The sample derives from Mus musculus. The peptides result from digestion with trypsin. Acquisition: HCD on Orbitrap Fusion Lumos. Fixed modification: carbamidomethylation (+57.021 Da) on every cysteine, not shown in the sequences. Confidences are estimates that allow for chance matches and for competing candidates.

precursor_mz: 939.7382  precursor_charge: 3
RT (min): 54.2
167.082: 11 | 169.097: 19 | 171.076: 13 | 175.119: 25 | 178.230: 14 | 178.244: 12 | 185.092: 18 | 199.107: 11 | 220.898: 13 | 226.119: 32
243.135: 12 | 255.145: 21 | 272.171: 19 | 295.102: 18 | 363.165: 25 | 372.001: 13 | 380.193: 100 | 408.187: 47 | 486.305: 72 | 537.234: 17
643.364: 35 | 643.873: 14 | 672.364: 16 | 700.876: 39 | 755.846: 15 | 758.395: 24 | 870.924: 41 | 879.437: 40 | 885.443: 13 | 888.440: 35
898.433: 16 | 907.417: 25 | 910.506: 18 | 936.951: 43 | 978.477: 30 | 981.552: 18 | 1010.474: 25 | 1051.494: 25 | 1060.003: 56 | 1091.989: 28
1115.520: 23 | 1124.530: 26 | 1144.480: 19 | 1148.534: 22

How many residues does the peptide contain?
23 residues in total.

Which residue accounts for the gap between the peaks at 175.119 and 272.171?
Peak-to-peak difference 97.052; matches proline (P), residue mass 97.053.

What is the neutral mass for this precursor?
Result 2816.193 Da; calc: (m/z − 1.00728) × 3.

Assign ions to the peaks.
175.119 (y1 +R), 272.171 (y2 +P), 486.305 (y4 +TL), 672.364 (y6 +AD), 888.440 (y8 +SE), 643.364 (y11^2 +RLK), 700.876 (y12^2 +D), 758.395 (y13^2 +D), 879.437 (y15^2 +QN), 936.951 (y16^2 +D), 1010.474 (y17^2 +M[Oxidation]), 1091.989 (y18^2 +Y), 255.145 (y2-NH3), 870.924 (y15-NH3^2), 978.477 (y17-CH4SO^2), 1060.003 (y18-CH4SO^2), 295.102 (b3-H3PO4), 408.187 (b4-H3PO4), 537.234 (b5-H3PO4), 243.135 (internal LE)

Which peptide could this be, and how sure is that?
1) [Gln->pyro-Glu]-QNS[Phospho]LEYM[Oxidation]DQNDDRLKSEADTLPR	almost certain, 98%

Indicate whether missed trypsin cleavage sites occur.
The enzyme failed to cut after R13 and K15, giving a count of 2.